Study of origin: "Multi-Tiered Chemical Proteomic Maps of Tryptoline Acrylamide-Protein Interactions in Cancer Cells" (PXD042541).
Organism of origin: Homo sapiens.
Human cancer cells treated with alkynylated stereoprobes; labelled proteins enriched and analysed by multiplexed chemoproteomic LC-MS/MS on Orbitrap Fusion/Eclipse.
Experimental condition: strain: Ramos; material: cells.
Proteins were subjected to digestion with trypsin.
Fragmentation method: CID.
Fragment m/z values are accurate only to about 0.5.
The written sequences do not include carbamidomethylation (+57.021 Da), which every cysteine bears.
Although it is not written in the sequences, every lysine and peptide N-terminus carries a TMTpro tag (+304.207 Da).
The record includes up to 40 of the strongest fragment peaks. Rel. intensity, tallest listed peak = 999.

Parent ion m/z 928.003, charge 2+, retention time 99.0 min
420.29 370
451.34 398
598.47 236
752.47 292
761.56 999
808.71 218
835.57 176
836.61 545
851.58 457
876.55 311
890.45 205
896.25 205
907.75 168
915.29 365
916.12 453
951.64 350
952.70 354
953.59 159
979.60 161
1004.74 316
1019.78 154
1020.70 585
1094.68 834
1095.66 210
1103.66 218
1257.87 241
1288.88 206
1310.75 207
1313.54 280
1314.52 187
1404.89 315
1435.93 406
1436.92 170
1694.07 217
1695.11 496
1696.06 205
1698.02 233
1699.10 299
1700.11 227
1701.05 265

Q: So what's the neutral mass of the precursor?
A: The m/z less the proton mass (1.00728), all multiplied by 2, is 1853.991 Da.

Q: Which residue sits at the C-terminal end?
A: K = lysine.

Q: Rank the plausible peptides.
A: DFGGAVQDYFK - confident, 99%

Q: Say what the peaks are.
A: {"451.34": "y1", "598.47": "y2", "761.56": "y3", "876.55": "y4", "1004.74": "y5", "1103.66": "y6", "1288.88": "y9", "1435.93": "y10", "420.29": "b1", "752.47": "b5", "851.58": "b6", "979.60": "b7", "1094.68": "b8", "1257.87": "b9", "1404.89": "b10", "1095.66": "b8 isotope", "1436.92": "y10 isotope"}

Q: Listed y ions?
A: y1, y2, y3, y4, y5, y6, y9 and y10.

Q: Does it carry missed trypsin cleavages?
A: No site was missed.

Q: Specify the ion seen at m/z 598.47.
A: m/z 598.47 is identified as y2, representing the last 2 residues (FK), charge 1+.

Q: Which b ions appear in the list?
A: b1, b5, b6, b7, b8, b9 and b10.